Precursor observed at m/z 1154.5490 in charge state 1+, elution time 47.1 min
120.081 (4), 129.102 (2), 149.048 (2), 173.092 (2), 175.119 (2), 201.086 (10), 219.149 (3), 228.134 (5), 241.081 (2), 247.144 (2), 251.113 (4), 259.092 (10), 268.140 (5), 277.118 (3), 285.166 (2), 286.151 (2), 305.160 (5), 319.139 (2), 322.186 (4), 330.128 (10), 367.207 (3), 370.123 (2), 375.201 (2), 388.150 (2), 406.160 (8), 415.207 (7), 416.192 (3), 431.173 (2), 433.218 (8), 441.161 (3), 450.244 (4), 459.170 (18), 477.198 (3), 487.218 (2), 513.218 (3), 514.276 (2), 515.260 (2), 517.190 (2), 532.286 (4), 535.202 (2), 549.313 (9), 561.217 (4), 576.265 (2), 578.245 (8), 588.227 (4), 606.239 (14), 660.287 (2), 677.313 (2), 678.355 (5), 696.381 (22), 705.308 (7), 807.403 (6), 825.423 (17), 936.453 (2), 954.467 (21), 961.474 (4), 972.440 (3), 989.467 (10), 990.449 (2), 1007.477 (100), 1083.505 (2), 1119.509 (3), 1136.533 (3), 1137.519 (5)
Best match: AEEEFVQRF, probability 0.99
Modified residues: none | Formula: C52H75N13O17 | Calculated monoisotopic mass: 1153.5404 Da | Precursor mass error: +1.2 ppm | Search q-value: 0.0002 | From protein: Small ribosomal subunit protein uS9m (MRPS9, P82933) | Protein's organism: Homo sapiens | Neutral mass: 1153.542 Da | Order not fixed by the main ion series: none
Peak labels:
y2: 322.186
y3: 450.244
y4: 549.313
y5: 696.381
y6: 825.423
y7: 954.467
y8: 1083.505
b2: 201.086
b3: 330.128
b4: 459.170
b5: 606.239
b6: 705.308
b8: 989.467
y4-NH3: 532.286
y7-H2O: 936.453
b4-H2O: 441.161
b5-H2O: 588.227
b8-NH3: 972.440
a2: 173.092
a4: 431.173
a5: 578.245
a6: 677.313
a8: 961.474
p-H2O: 1136.533
p-NH3: 1137.519
internal FV-CO: 219.149
internal VQ: 228.134
internal EE-H2O: 241.081
internal FV: 247.144
internal EE: 259.092
internal EF: 277.118
internal QR: 285.166
internal FVQ: 375.201
internal EEF-H2O: 388.150
internal EEF: 406.160
internal EEEF: 535.202
immonium F: 120.081

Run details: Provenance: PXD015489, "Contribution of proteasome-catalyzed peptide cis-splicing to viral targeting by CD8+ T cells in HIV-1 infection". The sample derives from Homo sapiens. Experimental condition: strain: C8166; material: T cell line cells; treatment: uninfected; extract: HLA class I-bound peptides (W6/32 immunoprecipitation). Protease: none. Data were collected on Orbitrap Fusion Lumos.